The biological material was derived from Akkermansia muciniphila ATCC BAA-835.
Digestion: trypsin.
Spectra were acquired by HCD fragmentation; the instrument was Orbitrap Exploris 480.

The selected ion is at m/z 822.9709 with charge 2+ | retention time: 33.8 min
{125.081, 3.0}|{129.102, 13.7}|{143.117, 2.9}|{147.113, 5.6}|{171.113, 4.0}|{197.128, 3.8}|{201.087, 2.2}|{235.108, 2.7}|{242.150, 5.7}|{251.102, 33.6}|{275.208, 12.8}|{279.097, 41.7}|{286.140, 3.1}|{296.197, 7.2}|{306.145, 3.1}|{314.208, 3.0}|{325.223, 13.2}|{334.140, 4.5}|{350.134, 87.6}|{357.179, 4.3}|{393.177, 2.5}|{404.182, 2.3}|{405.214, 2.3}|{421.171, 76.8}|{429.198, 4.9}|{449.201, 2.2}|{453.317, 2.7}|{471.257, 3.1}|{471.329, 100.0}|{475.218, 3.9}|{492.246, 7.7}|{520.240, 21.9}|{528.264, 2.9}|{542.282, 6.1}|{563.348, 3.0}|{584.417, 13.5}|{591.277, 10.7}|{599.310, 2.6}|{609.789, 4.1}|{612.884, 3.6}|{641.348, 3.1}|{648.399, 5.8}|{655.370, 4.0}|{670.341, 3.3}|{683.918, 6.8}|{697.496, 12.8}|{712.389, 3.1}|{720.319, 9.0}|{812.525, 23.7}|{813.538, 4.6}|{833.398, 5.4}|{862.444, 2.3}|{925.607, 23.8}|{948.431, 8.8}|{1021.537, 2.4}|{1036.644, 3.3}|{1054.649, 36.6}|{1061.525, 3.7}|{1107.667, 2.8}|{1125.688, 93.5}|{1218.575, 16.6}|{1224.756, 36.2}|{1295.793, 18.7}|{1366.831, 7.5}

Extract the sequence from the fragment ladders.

From precursor m/z 822.9709 and charge 2+, the neutral mass comes to 1643.927 Da.

With water plus a proton (19.018) as the starting point, the y ladder from the C-terminus reads:
y1 147.113: +128.095 = K
y2 275.208: +128.095 = K
y4 471.329: +196.121 = a mass that would fit P + V
y5 584.417: +113.088 = L/I
y6 697.496: +113.079 = L/I
y7 812.525: +115.029 = D
y8 925.607: +113.082 = L/I
y9 1054.649: +129.042 = E
y10 1125.688: +71.039 = A
y11 1224.756: +99.068 = V
y12 1295.793: +71.037 = A
y13 1366.831: +71.038 = A
Final y -> MH+: 278.10 = a mass that would fit D + Y, or F + M

b series | from N-terminus | start H+ (1.007):
b2 279.097: +278.090 = a mass that would fit D + Y, or F + M, or M + M(+15.99)
b3 350.134: +71.037 = A
b4 421.171: +71.037 = A
b5 520.240: +99.069 = V
b6 591.277: +71.037 = A
b7 720.319: +129.042 = E
b8 833.398: +113.079 = L/I
b9 948.431: +115.033 = D

So far the sequence reads (278.090 Da)AAVAELDLL(196.121 Da)KK, with masses in place of the unread parts. L is written for L/I.

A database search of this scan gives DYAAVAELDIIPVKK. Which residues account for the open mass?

278.090 Da is DY, whose residues add up to 278.090.
196.121 Da is PV, whose residues add up to 196.121.
The whole peptide comes to 1643.913 Da, against 1643.927 measured.

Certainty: fairly confident, 90%
Ions assigned:
147.113 y(1)
275.208 y(2)
471.329 y(4)
584.417 y(5)
697.496 y(6)
812.525 y(7)
925.607 y(8)
1054.649 y(9)
1125.688 y(10)
563.348 y(10)^2
1224.756 y(11)
612.884 y(11)^2
1295.793 y(12)
648.399 y(12)^2
1366.831 y(13)
683.918 y(13)^2
279.097 b(2)
350.134 b(3)
421.171 b(4)
520.240 b(5)
591.277 b(6)
720.319 b(7)
833.398 b(8)
948.431 b(9)
129.102 y(1)-H2O
453.317 y(4)-H2O
1036.644 y(9)-H2O
1107.667 y(10)-H2O
251.102 a(2)
393.177 a(4)
492.246 a(5)
143.117 int. AV-CO
171.113 int. AV
197.128 int. PV
201.087 int. AE
235.108 int. YA
242.150 int. AAV
306.145 int. YAA
325.223 int. PVK
405.214 int. YAAV
429.198 int. AELD